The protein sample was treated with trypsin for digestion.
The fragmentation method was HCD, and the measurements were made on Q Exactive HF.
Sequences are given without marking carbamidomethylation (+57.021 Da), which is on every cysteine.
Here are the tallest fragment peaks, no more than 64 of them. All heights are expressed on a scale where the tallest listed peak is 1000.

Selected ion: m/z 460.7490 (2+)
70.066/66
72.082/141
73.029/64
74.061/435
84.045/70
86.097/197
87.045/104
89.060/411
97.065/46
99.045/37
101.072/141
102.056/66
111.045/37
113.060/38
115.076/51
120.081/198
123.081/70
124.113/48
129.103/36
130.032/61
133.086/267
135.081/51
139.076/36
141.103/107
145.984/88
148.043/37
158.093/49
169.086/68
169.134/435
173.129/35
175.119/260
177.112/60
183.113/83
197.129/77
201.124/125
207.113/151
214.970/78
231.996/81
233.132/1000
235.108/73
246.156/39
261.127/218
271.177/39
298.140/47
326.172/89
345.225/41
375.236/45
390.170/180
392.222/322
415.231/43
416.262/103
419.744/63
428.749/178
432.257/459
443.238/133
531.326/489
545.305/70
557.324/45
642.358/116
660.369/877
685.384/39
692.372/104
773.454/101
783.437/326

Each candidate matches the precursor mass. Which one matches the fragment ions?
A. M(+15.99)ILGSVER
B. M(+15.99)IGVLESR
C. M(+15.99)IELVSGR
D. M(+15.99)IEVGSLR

D fits best.

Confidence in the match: confident
Fragment annotation:
a2: 233.132
y6: 660.369
y5: 531.326
y4: 432.257
y1: 175.119
b2: 261.127
imm. L/I: 86.097
b3: 390.170
precursor-CH4SO^2: 428.749
imm. V: 72.082
int(SL): 201.124
y6-H2O: 642.358
y7: 773.454
b3-CH4SO: 326.172
int(SL-H2O): 183.113
b2-CH4SO: 197.129
imm. E-H2O: 84.045
imm. E: 102.056
y1-NH3: 158.093
y3: 375.236
y4-NH3: 415.231
y2-NH3: 271.177
int(SL-CO): 173.129